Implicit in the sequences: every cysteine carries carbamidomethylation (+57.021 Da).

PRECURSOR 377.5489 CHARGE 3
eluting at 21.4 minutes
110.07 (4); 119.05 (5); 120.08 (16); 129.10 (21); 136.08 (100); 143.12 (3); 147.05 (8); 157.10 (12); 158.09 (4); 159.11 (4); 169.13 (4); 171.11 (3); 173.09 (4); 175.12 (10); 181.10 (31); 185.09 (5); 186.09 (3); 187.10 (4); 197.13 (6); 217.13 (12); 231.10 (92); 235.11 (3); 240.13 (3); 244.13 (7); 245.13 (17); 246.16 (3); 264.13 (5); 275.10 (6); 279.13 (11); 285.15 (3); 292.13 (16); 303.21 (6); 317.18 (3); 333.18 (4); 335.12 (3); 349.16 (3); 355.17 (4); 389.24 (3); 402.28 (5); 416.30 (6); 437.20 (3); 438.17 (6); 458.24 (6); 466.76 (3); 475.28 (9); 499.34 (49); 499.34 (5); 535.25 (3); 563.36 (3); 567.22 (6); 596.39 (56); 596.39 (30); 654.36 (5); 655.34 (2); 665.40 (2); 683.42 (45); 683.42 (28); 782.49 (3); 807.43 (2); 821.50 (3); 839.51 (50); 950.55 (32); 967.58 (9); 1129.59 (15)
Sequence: YQGVSPPVKR
Certainty: high
Modifications: none
Calculated mass: 1129.6244 Da
Protein: Angiotensin-converting enzyme (A0A1Z5L0U6)
Observed mass: 1129.625 Da
Order not shown by the fragments: none
Peak assignments: 129.10 internal-GV-CO; 136.08 Y immonium; 157.10 internal-GV; 158.09 y1-NH3+; 169.13 internal-PV-CO; 175.12 y1+; 185.09 internal-SP; 197.13 internal-PV; 244.13 internal-GVS; 264.13 a2+; 275.10 b2-NH3+; 285.15 internal-QGV; 292.13 b2+; 303.21 y2+; 402.28 y3+; 475.28 y9-H2O++; 499.34 y4+; 535.25 b5+; 596.39 y5+; 665.40 y6-H2O+; 683.42 y6+; 782.49 y7+; 821.50 y8-H2O+; 839.51 y8+; 950.55 y9-NH3+; 967.58 y9+

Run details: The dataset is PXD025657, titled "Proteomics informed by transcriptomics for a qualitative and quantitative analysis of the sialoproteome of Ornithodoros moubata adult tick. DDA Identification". Species: Ornithodoros moubata. Experimental condition: material: saliva; time: adult. Proteins were subjected to digestion with trypsin. Instrument: TripleTOF 6600.